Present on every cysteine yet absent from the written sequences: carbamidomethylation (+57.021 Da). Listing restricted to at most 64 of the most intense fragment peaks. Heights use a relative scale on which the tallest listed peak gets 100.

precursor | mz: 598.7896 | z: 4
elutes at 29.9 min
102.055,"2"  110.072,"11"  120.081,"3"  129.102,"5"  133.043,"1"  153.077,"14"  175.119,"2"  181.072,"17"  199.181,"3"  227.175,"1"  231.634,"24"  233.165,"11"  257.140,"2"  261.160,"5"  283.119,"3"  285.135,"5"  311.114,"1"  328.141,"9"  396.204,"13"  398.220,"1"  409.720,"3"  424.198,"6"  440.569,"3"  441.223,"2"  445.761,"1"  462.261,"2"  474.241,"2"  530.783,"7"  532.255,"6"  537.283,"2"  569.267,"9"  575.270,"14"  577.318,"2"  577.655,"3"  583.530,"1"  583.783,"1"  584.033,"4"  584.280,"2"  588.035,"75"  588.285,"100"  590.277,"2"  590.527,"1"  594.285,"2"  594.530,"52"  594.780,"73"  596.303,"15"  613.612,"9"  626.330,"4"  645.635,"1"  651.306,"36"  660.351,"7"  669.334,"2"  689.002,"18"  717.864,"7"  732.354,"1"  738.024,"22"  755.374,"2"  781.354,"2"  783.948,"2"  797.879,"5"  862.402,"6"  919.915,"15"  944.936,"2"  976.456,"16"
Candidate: (+43.01)-HFILDECDKMLEQLDMRR
Match confidence: secure
Next best: none close
Molecular formula: C100H162N30O32S3
Precursor mass error: +6.7 ppm
Matched intensity: 63%
Precursor neutral mass: 2391.129 Da
Residues whose order the peaks leave open: Q13-D15, M16-R17
Annotated peaks: 102.055: E immonium; 110.072: H immonium; 120.081: F immonium; 133.043: C(cam) immonium; 153.077: a1; 175.119: y1; 181.072: b1; 199.181: int IL-CO; 227.175: int IL; 231.634: y3++; 233.165: int FI-CO; 261.160: int FI; 328.141: b2; 409.720: y6++; 440.569: y10+++; 441.223: b3; 462.261: y3; 474.241: y7++; 530.783: y8++; 532.255: y12+++; 575.270: y13+++; 594.285: prec-H2O++++; 594.530: prec-NH3++++; 594.780: prec-NH3++++ 13C; 596.303: y9++; 613.612: y14+++; 651.306: y15+++; 660.351: y10++; 669.334: b5; 689.002: y16+++; 717.864: y11++; 738.024: y17+++; 797.879: y12++; 862.402: y13++; 919.915: y14++; 976.456: y15++

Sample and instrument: Species of origin: Homo sapiens. Experimental condition: clinical group: histologically normal; time: fetal; material: ovary; extract: basic reversed-phase peptide fractionation; method: basic reversed-phase fractionation, LTQ Orbitrap Velos; fraction: 18. Proteins were cut into peptides with trypsin. The data were collected using HCD fragmentation.